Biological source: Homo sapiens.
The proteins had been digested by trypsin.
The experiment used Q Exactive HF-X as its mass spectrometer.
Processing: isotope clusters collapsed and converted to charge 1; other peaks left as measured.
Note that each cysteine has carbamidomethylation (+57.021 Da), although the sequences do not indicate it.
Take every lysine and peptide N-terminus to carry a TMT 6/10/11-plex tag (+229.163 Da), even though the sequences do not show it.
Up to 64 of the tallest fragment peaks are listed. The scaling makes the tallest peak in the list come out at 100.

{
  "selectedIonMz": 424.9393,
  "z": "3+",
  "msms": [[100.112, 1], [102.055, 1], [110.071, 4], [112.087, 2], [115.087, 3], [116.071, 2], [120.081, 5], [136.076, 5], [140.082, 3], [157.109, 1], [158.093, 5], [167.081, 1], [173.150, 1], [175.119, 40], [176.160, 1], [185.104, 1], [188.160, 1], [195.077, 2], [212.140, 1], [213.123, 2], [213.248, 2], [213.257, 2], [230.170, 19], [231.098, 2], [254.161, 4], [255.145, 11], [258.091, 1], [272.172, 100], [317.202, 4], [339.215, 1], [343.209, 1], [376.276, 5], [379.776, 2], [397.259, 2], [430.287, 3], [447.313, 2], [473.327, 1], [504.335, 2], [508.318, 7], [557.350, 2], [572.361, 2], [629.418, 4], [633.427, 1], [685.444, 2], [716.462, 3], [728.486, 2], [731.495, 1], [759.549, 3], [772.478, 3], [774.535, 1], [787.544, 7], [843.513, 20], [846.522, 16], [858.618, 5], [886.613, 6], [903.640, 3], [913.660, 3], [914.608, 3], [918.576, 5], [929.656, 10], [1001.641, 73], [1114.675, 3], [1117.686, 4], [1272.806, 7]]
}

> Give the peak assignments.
{"175.119": "y_1 +R", "272.172": "y_2 +P", "317.202": "b_1 +S", "430.287": "b_2 +L", "787.544": "b_3 +K", "886.613": "b_4 +V", "1001.641": "b_5 +D", "157.109": "y_1-H2O", "158.093": "y_1-NH3", "254.161": "y_2-H2O", "255.145": "y_2-NH3", "759.549": "a_3", "858.618": "a_4", "1272.806": "precursor", "572.361": "int(KVD)", "685.444": "int(LKVD)", "112.087": "R-NH3 immonium", "230.170": "tag ion"}

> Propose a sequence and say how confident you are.
1) SLKVDPR	confident